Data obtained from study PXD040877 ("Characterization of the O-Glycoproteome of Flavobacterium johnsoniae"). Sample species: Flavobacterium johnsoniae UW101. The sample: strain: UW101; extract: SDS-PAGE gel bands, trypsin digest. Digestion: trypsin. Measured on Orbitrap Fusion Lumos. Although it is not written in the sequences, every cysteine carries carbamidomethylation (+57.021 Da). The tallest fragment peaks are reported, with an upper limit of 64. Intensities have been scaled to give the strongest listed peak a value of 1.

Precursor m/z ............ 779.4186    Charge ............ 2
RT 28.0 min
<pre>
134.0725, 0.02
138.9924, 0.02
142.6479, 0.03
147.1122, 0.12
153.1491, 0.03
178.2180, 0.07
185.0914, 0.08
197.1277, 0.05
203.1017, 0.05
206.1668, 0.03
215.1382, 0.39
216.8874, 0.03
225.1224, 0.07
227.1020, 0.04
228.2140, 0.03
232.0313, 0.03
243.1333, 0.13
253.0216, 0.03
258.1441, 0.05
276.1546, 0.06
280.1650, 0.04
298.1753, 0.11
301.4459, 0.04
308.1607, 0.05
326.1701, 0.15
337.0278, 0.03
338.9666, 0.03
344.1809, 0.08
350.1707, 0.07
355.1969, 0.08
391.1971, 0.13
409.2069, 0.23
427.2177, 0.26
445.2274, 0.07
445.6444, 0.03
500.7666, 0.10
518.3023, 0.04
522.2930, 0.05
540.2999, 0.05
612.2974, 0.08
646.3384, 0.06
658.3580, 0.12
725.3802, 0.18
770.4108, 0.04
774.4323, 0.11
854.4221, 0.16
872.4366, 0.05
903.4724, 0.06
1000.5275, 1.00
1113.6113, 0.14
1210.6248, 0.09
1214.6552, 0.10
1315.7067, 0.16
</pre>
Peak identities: 147.1122 y1 +K | 276.1546 y2 +E | 646.3384 y5 +EQI | 774.4323 y6 +K | 903.4724 y7 +E | 1000.5275 y8 +P | 500.7666 y8²⁺ | 1113.6113 y9 +L | 1214.6552 y10 +T | 1315.7067 y11 +T | 658.3580 y11²⁺ | 243.1333 b2 +EI | 344.1809 b3 +T | 445.2274 b4 +T | 258.1441 y2-H2O | 225.1224 b2-H2O | 326.1701 b3-H2O | 427.2177 b4-H2O | 540.2999 b5-H2O | 215.1382 a2 | 770.4108 parent-H2O²⁺ | 185.0914 internal TT-H2O | 203.1017 internal TT | 227.1020 internal PE | 355.1969 internal PEK | 612.2974 internal PEKEQ | 725.3802 internal PEKEQI
Proposed sequence: EITTLPEKEQIEK (0.99)
Modified residues: none
Chemical formula: C68H116N16O25
Calculated mass: 1556.8298 Da
Mass error: -4.6 ppm
Explained intensity: 71%
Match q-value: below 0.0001
From protein: Peptidase family C45, acyl-coenzyme A:6-aminopenicillanic acid acyl-transferase (Fjoh_1076, A5FL17)
Protein's organism: Flavobacterium johnsoniae
Order not fixed by the main ion series: E1-I2, E9-I11